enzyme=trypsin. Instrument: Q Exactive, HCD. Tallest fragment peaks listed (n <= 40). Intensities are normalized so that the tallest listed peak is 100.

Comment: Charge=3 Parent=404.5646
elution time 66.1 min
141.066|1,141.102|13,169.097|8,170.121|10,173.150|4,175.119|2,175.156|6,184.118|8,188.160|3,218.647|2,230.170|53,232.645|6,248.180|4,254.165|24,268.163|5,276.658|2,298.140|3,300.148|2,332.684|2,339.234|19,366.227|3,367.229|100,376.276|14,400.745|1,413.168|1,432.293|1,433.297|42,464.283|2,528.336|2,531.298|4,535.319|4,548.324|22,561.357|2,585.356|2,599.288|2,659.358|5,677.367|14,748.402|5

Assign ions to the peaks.
141.102 (internal-PA-28), 169.097 (internal-PA), 184.118 (b(1)^2+), 230.170 (intact tag), 232.645 (b(2)^2+), 268.163 (b(3)^2+), 298.140 (internal-PAE), 332.684 (b(4)^2+), 339.234 (a(1)), 367.229 (b(1)), 376.276 (y(1)), 413.168 (internal-PAEN[+0.9840]), 433.297 (y(2)), 464.283 (b(2)), 531.298 (y(3)-17), 535.319 (b(3)), 548.324 (y(3)), 659.358 (y(4)-18), 677.367 (y(4)), 748.402 (y(5))

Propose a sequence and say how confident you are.
[+229.1629]-HPAEN[+0.9840]GK[+229.1629]
Posterior probability: 0.99
Other possibilities: none in contention

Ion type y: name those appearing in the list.
y1, y2, y3, y4 and y5.

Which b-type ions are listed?
b1, b2, b3 and b4.

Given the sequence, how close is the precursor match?
The mass error is +0.7 ppm, as the calculated m/z is 404.5643.